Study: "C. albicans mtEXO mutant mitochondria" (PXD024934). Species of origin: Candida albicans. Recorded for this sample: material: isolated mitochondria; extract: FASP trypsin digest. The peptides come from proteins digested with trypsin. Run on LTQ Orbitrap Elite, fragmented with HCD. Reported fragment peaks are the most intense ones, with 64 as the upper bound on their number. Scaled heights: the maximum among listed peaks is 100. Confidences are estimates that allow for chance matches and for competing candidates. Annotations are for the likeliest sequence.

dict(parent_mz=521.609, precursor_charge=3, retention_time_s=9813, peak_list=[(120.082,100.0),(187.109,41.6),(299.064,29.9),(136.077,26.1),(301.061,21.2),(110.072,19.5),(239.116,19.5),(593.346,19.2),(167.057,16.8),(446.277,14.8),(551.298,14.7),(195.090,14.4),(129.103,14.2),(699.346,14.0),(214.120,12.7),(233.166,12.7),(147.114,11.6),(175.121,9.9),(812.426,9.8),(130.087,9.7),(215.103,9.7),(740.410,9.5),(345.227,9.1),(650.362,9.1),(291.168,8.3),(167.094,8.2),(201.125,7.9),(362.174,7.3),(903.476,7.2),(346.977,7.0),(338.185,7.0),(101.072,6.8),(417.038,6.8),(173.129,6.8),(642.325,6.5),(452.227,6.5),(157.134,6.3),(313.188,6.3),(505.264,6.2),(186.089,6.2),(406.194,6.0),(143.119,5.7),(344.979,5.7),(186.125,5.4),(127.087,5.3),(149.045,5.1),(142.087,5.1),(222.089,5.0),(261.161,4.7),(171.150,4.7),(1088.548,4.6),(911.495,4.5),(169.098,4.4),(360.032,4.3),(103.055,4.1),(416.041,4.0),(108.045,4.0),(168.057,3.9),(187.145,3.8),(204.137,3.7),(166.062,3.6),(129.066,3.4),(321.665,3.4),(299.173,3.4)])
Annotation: 120.082 is Imm-F | 187.109 is a2 | 136.077 is Imm-Y | 593.346 is y5 | 446.277 is y4 | 175.121 is y1 | 215.103 is b2 | 740.410 is y6 | 345.227 is y3 | 362.174 is b3 | 903.476 is y7 | 101.072 is Imm-Q | 642.325 is b6-H2O | 1088.548 is y9 | 299.173 is internal LGQ
Matches:
* DVFLGQYFFTGLR | near certain
Mods: none; Cleavages seen: 9 of 12; Protein match: Translocase of outer membrane 40 kDa subunit (TOM40, Q5AH14); Protein positions: 77-89; Species: Candida albicans; Precursor neutral mass: 1561.805 Da; Residues the ladder does not order: D1-V2, G5-Q6, G11-L12
Probably co-isolated: THVNVVVIGHVDSGK [z=3] - 147.114 is y1 | 204.137 is y2 | 239.116 is b2 | 291.168 is y3 | 338.185 is b3 | 406.194 is y4 | 452.227 is b4 | 505.264 is y5 | 551.298 is b5 | 699.346 is y7 | 911.495 is y9